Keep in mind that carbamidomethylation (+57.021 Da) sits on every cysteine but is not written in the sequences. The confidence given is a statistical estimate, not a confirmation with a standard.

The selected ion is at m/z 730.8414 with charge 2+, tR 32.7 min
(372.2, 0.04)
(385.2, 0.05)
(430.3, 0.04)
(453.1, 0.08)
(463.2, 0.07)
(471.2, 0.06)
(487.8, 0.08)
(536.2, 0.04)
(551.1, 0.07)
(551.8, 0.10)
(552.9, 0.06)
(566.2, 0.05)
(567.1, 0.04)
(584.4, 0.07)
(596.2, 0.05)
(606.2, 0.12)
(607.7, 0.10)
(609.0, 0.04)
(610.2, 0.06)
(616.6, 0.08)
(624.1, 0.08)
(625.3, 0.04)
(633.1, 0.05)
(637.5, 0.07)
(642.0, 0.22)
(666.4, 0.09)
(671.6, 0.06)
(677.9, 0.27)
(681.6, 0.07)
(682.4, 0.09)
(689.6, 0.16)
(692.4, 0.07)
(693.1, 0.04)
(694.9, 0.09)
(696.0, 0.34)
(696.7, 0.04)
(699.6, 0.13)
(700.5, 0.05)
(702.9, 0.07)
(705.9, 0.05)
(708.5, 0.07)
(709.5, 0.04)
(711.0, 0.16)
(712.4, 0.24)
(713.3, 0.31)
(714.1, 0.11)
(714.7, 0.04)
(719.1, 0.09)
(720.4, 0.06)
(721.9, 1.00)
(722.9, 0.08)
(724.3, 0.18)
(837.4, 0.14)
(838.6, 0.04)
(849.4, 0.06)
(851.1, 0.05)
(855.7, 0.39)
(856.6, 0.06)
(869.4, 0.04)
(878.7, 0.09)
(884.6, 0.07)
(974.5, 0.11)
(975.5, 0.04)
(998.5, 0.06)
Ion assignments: y5 = 463.2; y6 = 610.2; y7 = 724.3; y8 = 837.4; y9 = 974.5; y12++ = 666.4; b8 = 998.5; b5-H2O = 606.2; a5 = 596.2; precursor-H2O++ = 721.9; y8 isotope = 838.6; y9 isotope = 975.5
Candidate: EVEEHINFGSSGR (confidence 99%)
Modifications: none | Theoretical neutral mass: 1459.6692 Da | Mass error: -0.6 ppm | Explained intensity: 28% | Backbone bonds with an ion: 6 of 12 | Precursor neutral mass: 1459.668 Da | Stretches of unproven order: V2-E4, G9-R13

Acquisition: Digestion: trypsin. Fragmentation was done with CID. Fragment tolerance: 0.5 m/z.